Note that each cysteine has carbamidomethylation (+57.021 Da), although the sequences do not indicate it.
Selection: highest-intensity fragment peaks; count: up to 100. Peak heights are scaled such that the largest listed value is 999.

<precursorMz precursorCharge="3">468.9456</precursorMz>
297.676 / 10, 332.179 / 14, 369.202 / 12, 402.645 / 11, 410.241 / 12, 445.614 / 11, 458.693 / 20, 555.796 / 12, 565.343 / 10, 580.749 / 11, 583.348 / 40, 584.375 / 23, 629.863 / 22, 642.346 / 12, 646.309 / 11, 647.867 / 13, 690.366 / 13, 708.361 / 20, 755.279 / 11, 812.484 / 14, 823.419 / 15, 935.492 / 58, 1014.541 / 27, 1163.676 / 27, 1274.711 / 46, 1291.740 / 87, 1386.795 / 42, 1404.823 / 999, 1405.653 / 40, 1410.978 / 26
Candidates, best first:
1. LQK(hib)HDLNPLIK	0.85
Chemical formula: C64H109N17O18
Calculated monoisotopic mass: 1403.8136 Da
Share of listed intensity explained: 80%
Cleavages seen: 7 of 10
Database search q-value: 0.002
Protein: Cation-independent mannose-6-phosphate receptor (Igf2r, Q07113)
Position in protein: 176-186
Species: Mus musculus
Residues the ladder does not order: K3-H4, P8-I10
Marked peaks: 584.375 = y_5; 812.484 = y_7; 1163.676 = y_9; 1291.740 = y_10; 708.361 = b_5; 935.492 = b_7; 629.863 = b_10++; 1274.711 = y_10-NH3; 690.366 = b_5-H2O; 1014.541 = b_8-H2O; 1404.823 = p

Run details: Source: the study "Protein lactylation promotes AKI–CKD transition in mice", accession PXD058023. The biological material was derived from Mus musculus. Sample details: material: kidney. Digested with trypsin. Acquisition was done on timsTOF Pro. Multiply charged fragments may be listed at their singly charged m/z, since the data were charge-deconvoluted.